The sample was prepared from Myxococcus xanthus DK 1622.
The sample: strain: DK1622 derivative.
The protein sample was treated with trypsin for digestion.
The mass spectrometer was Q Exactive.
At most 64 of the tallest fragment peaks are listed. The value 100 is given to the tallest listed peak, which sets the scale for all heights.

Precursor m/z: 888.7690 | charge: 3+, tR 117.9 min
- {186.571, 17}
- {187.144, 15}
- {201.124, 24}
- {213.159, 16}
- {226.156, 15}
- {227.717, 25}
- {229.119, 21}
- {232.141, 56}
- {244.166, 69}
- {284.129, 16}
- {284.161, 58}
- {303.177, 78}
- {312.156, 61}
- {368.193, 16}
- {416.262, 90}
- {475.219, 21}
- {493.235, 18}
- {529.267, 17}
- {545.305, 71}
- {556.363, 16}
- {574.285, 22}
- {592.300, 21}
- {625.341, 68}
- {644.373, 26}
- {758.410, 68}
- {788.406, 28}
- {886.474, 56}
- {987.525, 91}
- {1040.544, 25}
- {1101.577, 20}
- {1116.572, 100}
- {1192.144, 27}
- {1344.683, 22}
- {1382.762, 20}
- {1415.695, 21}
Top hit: ESLYVEGSGVVEADIETQNVEIAGR
Estimated probability: 0.99
Alternative assignments: none found
Mods: none; Monoisotopic mass: 2663.2926 Da; Error: -2.8 ppm; Explained intensity: 65%; Backbone bonds with an ion: 13 of 24; Source protein: Bactofilin BacO (bacO, Q1D3H1); Residues: 55-79; Protein's organism: Myxococcus xanthus; Neutral mass: 2663.285 Da
What each peak is: 232.141 = y2, 303.177 = y3, 416.262 = y4, 545.305 = y5, 644.373 = y6, 758.410 = y7, 886.474 = y8, 987.525 = y9, 1116.572 = y10, 1344.683 = y12, 1415.695 = y13, 493.235 = b4, 592.300 = b5, 312.156 = b3-H2O, 475.219 = b4-H2O, 574.285 = b5-H2O, 201.124 = internal-SL, 229.119 = internal-VE